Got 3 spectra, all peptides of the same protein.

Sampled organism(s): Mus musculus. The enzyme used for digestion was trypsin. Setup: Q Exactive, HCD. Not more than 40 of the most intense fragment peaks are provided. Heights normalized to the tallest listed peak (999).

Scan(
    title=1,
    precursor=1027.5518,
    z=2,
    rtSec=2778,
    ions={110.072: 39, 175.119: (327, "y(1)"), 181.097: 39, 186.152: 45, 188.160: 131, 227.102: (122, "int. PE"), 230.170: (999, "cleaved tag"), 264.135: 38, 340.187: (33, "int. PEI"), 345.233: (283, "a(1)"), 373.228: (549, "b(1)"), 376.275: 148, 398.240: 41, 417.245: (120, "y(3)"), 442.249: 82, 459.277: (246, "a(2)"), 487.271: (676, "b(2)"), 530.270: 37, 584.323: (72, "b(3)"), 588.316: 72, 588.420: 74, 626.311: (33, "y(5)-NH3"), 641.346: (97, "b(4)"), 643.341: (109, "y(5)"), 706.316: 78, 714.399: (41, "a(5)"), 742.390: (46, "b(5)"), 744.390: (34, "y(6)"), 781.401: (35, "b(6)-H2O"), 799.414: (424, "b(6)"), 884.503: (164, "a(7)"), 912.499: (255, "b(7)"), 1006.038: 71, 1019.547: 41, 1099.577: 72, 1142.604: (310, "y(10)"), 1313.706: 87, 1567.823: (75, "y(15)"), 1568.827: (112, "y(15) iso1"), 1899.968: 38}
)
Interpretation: (tmt)-E(me)NPGTGIPTTVTPEIER (very likely, 90%)

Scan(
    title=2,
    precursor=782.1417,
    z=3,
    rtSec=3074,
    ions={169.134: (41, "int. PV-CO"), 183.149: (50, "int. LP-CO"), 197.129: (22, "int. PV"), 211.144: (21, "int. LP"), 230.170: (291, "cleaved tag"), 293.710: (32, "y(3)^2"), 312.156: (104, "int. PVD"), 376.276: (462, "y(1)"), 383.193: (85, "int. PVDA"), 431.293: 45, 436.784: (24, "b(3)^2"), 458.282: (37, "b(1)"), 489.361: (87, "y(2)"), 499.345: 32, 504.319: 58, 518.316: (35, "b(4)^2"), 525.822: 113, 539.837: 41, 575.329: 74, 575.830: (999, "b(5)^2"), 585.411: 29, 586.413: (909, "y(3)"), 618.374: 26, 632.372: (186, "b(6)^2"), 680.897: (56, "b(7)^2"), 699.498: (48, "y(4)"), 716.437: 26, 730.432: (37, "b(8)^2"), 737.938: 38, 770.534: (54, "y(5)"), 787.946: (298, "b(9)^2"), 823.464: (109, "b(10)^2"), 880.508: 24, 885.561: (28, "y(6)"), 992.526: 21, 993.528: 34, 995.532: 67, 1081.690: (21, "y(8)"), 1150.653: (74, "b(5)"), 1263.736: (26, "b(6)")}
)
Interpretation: (tmt)-K(succ)K(tmt)GYDLPVDAIPIK(tmt) (very likely, 90%)

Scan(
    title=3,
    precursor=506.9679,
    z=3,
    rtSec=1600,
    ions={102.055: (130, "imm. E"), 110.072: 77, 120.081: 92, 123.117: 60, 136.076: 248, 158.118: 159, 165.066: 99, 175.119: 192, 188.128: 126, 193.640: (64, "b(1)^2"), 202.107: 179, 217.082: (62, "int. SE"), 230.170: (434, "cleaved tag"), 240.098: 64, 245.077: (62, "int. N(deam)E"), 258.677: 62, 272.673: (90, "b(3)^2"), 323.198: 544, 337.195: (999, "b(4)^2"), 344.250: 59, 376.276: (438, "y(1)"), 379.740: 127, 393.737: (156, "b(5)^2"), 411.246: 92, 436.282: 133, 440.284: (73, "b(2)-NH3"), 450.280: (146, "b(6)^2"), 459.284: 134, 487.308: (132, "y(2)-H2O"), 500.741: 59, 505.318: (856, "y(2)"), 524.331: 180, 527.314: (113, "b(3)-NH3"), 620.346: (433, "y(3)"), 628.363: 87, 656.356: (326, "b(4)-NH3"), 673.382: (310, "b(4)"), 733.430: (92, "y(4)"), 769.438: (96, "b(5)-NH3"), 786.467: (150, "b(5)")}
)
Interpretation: (tmt)-RASEILN(deam)EK(tmt) (near certain, 99%)

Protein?
Nebulin (Neb, A0A571BF58).